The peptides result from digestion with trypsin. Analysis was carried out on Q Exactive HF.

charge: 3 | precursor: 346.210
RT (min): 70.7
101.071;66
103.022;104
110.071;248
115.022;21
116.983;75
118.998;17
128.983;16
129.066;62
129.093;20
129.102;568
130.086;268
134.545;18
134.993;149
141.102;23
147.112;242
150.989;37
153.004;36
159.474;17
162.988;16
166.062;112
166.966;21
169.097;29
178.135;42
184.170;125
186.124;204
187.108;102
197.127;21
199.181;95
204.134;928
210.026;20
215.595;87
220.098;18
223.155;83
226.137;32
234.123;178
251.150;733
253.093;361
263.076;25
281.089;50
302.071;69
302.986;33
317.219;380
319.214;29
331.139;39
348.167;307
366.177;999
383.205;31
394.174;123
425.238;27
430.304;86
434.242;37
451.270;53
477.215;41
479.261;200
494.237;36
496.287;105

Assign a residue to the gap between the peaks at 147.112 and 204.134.
Taking the difference yields 57.022, in agreement with glycine (G), residue mass 57.021.

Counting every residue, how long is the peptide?
Peptide length = 9 residues.

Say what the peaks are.
101.07 -> Imm-Q, 110.07 -> Imm-H, 129.10 -> y1-H2O, 130.09 -> y1-NH3, 147.11 -> y1, 186.12 -> y2-H2O, 187.11 -> y2-NH3, 204.13 -> y2, 223.16 -> a2, 251.15 -> b2, 253.09 -> HD internal, 317.22 -> y3, 348.17 -> b3-H2O, 366.18 -> b3, 430.30 -> y4, 451.27 -> a4, 479.26 -> b4, 494.24 -> HDLQ internal

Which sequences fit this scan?
LHDLQLLGK, very strong

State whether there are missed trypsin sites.
No site was missed.

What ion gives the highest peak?
m/z 366.177 represents b3, namely the first 3 residues (LHD), charge 1+.